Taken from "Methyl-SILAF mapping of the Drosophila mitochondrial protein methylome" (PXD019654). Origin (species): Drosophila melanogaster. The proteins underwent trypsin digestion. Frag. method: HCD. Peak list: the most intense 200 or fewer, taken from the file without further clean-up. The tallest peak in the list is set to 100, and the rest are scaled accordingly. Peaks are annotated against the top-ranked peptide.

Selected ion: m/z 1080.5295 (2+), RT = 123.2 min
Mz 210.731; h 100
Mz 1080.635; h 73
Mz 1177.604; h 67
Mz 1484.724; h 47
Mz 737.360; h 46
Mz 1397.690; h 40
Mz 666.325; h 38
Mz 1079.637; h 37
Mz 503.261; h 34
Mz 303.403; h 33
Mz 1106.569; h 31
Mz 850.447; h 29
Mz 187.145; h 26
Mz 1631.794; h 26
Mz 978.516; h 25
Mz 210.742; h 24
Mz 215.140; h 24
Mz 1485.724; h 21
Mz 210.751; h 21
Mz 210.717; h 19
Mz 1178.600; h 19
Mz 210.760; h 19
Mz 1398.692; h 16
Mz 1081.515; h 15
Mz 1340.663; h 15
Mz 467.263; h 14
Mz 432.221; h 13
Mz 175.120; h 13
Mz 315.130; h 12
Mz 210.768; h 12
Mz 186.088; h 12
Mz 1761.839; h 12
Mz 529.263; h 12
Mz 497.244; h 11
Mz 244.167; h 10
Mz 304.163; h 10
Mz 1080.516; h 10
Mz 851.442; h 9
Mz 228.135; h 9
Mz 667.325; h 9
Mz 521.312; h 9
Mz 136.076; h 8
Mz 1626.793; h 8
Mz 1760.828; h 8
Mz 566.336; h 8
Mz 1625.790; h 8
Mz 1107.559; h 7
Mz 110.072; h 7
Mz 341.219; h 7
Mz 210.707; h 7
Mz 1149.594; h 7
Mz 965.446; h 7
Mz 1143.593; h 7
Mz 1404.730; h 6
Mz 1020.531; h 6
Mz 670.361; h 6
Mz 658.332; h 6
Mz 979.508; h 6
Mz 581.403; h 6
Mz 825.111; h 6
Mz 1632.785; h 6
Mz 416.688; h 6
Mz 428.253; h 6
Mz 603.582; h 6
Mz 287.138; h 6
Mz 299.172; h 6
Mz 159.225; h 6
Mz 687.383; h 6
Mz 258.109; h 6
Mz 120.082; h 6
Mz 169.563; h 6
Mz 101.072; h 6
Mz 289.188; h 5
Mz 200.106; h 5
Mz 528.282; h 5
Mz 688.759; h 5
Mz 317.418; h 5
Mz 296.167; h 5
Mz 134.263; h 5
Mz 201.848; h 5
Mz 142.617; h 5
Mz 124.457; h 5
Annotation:
y1 +R: 175.120
y2 +E: 304.163
y3 +Q: 432.221
y4 +A: 503.261
y5 +Y: 666.325
y6 +A: 737.360
y7 +L: 850.447
y8 +Q: 978.516
y9 +Q: 1106.569
y10 +A: 1177.604
y11 +Y: 1340.663
y12 +G: 1397.690
y13 +S: 1484.724
y14 +F: 1631.794
y15 +E: 1760.828
b2 +TL: 215.140
b5 +GQE: 529.263
y2-17: 287.138
b9-18: 965.446
a2: 187.145
a3: 244.167
int. GQ: 186.088
int. AQ: 200.106
int. QE: 258.109
int. LGQ: 299.172
int. GQE: 315.130
immonium Q: 101.072
immonium F: 120.082
immonium Y: 136.076
y5 iso1: 667.325
y10 iso1: 1178.600
y12 iso1: 1398.692
y13 iso1: 1485.724
y14 iso1: 1632.785
y15 iso1: 1761.839
Likeliest peptide: TLGQEFSGYAQQLAYAQER (confidence 99%)
PTMs: none
Chemical formula: C95H142N26O32
Error: +7.5 ppm
Matched intensity: 52%
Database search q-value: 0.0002
Taxon: Drosophila melanogaster
Residues the ladder does not order: T1-L2, G3-Q4